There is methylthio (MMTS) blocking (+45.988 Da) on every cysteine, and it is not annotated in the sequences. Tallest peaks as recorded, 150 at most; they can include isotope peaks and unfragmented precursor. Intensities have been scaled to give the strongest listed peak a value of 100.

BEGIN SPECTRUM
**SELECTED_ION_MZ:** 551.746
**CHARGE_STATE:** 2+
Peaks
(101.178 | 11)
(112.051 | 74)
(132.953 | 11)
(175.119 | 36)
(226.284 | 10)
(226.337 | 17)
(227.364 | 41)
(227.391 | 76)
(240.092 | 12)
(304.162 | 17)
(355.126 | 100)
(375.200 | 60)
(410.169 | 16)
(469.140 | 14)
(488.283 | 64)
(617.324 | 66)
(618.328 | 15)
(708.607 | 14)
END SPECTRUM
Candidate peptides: {"[Gln->pyro-Glu]-QENMELAER": "very strong"}
Modifications: cyclisation to pyroglutamate on the N-terminus | Monoisotopic mass: 1101.4761 Da | Share of listed intensity explained: 57% | Bond coverage: 6 of 8 | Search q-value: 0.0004 | Source protein: Alpha-taxilin (TXLNA, P40222) | Protein positions: 300-308 | Organism: Homo sapiens | Residues whose order the peaks leave open: Q1-N3
Annotated peaks:
ion	m/z
b3	355.126
y5	617.324
y4	488.283
y3	375.200
y1	175.119
y2	304.162
y5 isotope	618.328
b4-NH3	469.140

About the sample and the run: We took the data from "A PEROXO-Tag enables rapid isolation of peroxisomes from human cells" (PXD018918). Taxonomy: Homo sapiens. Experimental condition: strain: HEK293T; material: whole-cell lysate; extract: none (whole-cell digest); pool: Control-PEROXO and HA-PEROXO cells combined, high pH fractionated. The digest was prepared with trypsin. The measurements were made on Q Exactive HF-X.